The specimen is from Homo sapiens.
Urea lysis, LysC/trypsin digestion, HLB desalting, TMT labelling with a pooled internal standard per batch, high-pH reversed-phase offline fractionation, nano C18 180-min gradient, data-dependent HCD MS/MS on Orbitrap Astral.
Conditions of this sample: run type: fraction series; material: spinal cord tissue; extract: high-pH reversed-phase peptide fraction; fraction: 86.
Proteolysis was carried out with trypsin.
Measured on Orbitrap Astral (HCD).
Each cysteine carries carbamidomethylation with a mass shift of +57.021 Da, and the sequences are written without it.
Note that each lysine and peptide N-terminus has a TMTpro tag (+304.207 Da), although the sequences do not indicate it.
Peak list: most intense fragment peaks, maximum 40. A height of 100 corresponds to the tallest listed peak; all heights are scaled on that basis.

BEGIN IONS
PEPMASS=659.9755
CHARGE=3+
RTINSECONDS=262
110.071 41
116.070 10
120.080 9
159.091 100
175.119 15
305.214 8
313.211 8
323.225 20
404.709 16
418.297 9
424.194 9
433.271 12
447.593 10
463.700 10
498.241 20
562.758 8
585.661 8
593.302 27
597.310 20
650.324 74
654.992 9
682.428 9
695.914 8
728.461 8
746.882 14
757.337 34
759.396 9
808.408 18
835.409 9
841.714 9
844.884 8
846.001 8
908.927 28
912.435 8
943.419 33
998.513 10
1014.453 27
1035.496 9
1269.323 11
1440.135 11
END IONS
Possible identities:
1) AGCGWQAWCVGHER: high, 99%
Elemental formula: C79[13C]7H125N25[15N]2O23S2 | Explained intensity: 63% | Bond coverage: 9 of 13 | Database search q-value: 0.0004 | Protein: Multiple epidermal growth factor-like domains protein 6 (MEGF6, O75095) | Taxon: Homo sapiens | Observed mass: 1976.905 Da
Peak annotations:
175.119	y1
498.241	y4
597.310	y5
757.337	y6
943.419	y7
1014.453	y8
433.271	b2
593.302	b3
650.324	b4
1035.496	b7
424.194	y3-NH3
463.700	y7-NH3^2+
562.758	y9-H2O^2+
110.071	imm. H
159.091	imm. W
305.214	intact tag